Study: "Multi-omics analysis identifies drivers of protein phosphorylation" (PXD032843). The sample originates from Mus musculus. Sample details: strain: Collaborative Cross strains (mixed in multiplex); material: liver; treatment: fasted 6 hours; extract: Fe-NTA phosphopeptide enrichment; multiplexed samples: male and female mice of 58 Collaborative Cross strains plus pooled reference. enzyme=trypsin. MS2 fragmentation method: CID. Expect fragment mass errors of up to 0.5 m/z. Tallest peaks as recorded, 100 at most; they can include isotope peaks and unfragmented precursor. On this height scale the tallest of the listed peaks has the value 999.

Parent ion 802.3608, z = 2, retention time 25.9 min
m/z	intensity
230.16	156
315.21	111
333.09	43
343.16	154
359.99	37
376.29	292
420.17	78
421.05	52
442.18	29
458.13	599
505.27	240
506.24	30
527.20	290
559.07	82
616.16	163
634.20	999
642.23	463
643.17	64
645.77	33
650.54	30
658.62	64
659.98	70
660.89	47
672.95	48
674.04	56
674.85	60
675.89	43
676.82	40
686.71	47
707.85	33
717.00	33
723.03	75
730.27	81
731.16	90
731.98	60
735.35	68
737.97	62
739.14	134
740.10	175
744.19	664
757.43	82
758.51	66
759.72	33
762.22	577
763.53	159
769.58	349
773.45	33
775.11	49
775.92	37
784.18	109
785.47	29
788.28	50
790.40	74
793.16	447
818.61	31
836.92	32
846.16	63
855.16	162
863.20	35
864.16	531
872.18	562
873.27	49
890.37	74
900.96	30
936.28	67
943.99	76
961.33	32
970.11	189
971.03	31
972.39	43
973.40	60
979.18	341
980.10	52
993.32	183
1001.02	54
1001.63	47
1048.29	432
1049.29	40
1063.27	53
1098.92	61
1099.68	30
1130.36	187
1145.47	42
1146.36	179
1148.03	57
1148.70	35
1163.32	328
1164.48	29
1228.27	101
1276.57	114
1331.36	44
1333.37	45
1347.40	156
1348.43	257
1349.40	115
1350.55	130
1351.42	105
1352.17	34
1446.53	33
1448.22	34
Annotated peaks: [(376.29, "y1 +K(+229.16)"), (505.27, "y2 +E"), (634.20, "y3 +E"), (864.16, "y5 +DD"), (979.18, "y6 +D"), (1146.36, "y7 +S(+79.97)"), (343.16, "b1 +(+229.16)-I"), (458.13, "b2 +D"), (740.10, "b4 +S(+79.97)D"), (855.16, "b5 +D"), (970.11, "b6 +D"), (1228.27, "b8 +EE"), (616.16, "y3-H2O"), (731.16, "y4-H2O"), (846.16, "y5-H2O"), (961.33, "y6-H2O"), (1048.29, "y7-H3PO4"), (1163.32, "y8-H3PO4"), (527.20, "b3-H3PO4"), (642.23, "b4-H3PO4"), (872.18, "b6-H3PO4"), (1130.36, "b8-H3PO4"), (315.21, "a1"), (793.16, "precursor-H2O²⁺"), (506.24, "y2 iso1"), (643.17, "b4-H3PO4 iso1"), (873.27, "b6-H3PO4 iso1"), (971.03, "b6 iso1"), (980.10, "y6 iso1"), (1049.29, "y7-H3PO4 iso1"), (1164.48, "y8-H3PO4 iso1")]
Match: (+229.16)-IDS(+79.97)DDDEEK(+229.16)
Confidence: 99%
Other possibilities: nothing close
Modified residues: a TMT 6/10/11-plex tag on the N-terminus, phosphorylation on S3 and a TMT 6/10/11-plex tag on K9; Mass error: +0.2 ppm; Bonds covered: 8 of 8; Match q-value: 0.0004; From protein: Protein IWS1 homolog (Iws1, Q8C1D8); Location: 319-327; Species: Mus musculus; Order not shown by the fragments: none